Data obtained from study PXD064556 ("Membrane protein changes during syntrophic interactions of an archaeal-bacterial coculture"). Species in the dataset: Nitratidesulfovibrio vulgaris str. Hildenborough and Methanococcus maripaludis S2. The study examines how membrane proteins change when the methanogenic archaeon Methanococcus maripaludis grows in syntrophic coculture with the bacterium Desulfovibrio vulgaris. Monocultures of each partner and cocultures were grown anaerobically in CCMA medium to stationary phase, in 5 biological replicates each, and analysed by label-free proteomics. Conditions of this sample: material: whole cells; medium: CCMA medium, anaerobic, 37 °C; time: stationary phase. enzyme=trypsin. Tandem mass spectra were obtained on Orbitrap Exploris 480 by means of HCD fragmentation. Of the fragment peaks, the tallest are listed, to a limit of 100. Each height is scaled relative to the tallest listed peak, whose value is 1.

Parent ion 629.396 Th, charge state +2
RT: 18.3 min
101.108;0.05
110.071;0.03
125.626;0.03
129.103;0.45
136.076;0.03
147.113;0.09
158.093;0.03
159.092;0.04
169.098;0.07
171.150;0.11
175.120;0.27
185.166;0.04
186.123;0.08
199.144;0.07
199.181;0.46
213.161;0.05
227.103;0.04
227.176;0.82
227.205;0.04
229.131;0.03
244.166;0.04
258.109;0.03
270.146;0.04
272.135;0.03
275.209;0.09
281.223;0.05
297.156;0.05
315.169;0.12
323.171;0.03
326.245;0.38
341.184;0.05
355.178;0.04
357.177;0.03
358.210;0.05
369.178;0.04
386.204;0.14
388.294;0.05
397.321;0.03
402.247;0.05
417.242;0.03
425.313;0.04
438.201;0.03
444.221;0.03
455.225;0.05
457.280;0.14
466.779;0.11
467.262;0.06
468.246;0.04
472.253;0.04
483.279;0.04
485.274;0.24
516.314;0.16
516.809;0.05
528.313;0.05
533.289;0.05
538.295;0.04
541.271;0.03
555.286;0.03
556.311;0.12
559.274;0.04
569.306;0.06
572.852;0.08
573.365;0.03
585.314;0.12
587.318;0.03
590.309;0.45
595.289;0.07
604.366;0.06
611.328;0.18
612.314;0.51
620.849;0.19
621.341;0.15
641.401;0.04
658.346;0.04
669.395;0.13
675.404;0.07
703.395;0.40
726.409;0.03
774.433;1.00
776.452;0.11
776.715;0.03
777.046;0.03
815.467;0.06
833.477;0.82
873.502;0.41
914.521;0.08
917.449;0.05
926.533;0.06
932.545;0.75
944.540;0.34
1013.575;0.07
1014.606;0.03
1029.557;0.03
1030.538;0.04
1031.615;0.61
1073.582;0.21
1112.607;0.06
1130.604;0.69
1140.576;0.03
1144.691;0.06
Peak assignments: 147.113 y1 +K, 275.209 y2 +K, 388.294 y3 +I, 604.366 y5 +TD, 675.404 y6 +A, 776.452 y7 +T, 833.477 y8 +G, 417.242 y8++, 932.545 y9 +V, 466.779 y9++, 1031.615 y10 +V, 516.314 y10++, 1144.691 y11 +L, 572.852 y11++, 227.176 b2 +IL, 326.245 b3 +V, 425.313 b4 +V, 129.103 y1-H2O, 815.467 y8-H2O, 914.521 y9-H2O, 199.181 a2, 397.321 a4, 101.108 immonium K
Interpretation: ILVVGTATDIKK
Conf.: near certain, 99%
Competing matches: -
Modifications: none
Intensity explained: 39%
Cleavages seen: 10 of 11
Organism: Nitratidesulfovibrio vulgaris
Precursor neutral mass: 1256.777 Da
Residues the ladder does not order: T8-D9
Probably mixed in: KGEAVALGMGVAR, charge 2, m/z 629.85; its peaks: 175.120 y1, 186.123 b2, 315.169 b3, 386.204 b4, 402.247 y4, 485.274 b5, 533.289 y5, 556.311 b6, 590.309 y6, 669.395 b7, 703.395 y7, 774.433 y8, 873.502 y9, 944.540 y10, 1073.582 y11, 1130.604 y12